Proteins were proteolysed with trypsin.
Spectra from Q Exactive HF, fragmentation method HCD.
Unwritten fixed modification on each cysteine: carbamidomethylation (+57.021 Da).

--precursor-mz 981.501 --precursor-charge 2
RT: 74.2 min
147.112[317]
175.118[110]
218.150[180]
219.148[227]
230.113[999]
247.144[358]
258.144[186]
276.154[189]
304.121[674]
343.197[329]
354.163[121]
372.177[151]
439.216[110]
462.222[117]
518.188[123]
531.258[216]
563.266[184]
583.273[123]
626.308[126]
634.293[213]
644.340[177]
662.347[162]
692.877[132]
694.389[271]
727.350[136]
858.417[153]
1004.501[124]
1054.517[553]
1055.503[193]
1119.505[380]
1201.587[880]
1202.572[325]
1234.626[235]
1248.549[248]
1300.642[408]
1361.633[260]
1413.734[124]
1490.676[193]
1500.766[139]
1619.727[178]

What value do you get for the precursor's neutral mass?
1960.987 Da, calculated as (m/z − 1.00728) × 2.

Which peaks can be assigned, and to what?
y1+ (147.112); a2+ (219.148); b2+ (247.144); y2-H2O+ (258.144); y2+ (276.154); y3+ (439.216); b5-H2O+ (531.258); b6-H2O+ (644.340); b6+ (662.347); y5+ (694.389); y15++ (858.417); y9+ (1054.517); y10+ (1201.587); y11+ (1300.642); y12+ (1413.734); y13+ (1500.766)

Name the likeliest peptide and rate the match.
VFTNSLVFGTSDRVYEK - near certain
Apparently also in the isolation window: TQLEELEDELQATEDAK, charge 2, m/z 981.46; its peaks: y2+ (218.150); b2+ (230.113); b3+ (343.197); y4+ (462.222); y5+ (563.266); y11+ (1248.549); y12+ (1361.633); y13+ (1490.676); y14+ (1619.727)